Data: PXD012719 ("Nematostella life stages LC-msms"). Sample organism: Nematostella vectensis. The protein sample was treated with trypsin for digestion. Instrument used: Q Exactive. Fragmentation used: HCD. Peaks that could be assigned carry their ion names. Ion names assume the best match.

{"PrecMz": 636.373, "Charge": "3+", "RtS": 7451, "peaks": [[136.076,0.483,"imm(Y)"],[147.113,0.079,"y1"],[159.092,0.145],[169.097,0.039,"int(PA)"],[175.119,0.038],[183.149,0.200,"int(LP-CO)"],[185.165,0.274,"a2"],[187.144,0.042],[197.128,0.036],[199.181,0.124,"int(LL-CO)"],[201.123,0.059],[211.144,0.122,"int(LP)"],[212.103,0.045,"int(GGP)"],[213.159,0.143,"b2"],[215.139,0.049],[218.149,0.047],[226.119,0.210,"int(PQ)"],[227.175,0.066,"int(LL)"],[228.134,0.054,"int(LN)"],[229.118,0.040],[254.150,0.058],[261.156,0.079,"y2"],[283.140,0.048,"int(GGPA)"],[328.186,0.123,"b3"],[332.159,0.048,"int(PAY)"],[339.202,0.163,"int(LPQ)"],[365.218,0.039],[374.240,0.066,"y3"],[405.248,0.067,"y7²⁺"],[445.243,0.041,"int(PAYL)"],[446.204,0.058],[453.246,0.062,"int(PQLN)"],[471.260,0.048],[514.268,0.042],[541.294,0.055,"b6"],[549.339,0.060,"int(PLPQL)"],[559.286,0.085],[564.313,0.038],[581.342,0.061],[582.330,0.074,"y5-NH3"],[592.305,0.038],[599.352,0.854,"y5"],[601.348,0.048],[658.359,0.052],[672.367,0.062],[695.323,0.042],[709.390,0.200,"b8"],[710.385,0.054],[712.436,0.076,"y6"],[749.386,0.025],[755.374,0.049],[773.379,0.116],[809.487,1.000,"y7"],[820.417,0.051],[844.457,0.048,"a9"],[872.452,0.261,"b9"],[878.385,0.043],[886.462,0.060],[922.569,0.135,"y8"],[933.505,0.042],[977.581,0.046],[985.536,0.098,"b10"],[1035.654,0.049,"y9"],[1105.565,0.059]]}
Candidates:
  IVDVGGPAYLLPLPQLNK - 99%
Modifications: none | Elemental formula: C90H147N21O24 | Calculated mass: 1906.0928 Da | Intensity explained: 76% | Cleavages seen: 12 of 17 | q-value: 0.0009 | Taxon: Nematostella vectensis | Termini: one end was not made by the enzyme